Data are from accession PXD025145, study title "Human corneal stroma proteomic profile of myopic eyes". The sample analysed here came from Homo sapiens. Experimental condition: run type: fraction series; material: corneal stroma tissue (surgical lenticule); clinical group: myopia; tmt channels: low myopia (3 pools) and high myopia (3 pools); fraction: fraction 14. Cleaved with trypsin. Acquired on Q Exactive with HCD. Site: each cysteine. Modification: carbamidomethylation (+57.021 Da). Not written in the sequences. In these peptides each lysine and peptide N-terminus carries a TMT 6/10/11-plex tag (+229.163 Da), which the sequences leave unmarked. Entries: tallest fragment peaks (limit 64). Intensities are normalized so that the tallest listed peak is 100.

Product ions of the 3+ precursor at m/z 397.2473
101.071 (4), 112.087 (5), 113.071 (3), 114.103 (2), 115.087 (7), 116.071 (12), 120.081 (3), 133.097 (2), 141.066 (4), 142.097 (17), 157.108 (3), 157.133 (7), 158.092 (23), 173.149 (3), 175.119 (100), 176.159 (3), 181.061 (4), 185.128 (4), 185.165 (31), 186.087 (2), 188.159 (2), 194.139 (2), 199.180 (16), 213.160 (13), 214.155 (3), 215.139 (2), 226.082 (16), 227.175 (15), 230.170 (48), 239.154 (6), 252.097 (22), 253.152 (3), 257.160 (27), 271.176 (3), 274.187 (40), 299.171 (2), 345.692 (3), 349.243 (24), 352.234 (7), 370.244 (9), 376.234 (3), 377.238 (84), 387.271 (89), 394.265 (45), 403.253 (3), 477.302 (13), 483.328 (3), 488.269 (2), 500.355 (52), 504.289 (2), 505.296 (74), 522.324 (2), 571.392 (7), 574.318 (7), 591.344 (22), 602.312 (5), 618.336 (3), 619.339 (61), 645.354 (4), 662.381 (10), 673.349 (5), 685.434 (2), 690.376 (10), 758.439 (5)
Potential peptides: {"FQNALLVR": "50%", "FQNALIVR": "50%"}
The I/L forms fit the peaks equally well.
Fragment ions (top candidate):
y1: 175.119
y3: 387.271
b1: 377.238
b2: 505.296
b3: 619.339
y4: 500.355
tag ion: 230.170
y2: 274.187
int. LV-28: 185.165
y2-17: 257.160
a1: 349.243
y1-17: 158.092
a3: 591.344
int. LL-28: 199.180
int. LL: 227.175
a2: 477.302
int. LV: 213.160
b4: 690.376
a4: 662.381
y3-17: 370.244
y5: 571.392
int. AL-28: 157.133
b3-17: 602.312
imm(R-17): 112.087
b4-17: 673.349
int. AL: 185.128
imm(Q): 101.071
y4-17: 483.328
y1-18: 157.108
imm(F): 120.081
y6: 685.434
int. NAL: 299.171
int. NA: 186.087
y3(2+): 194.139
b2-17: 488.269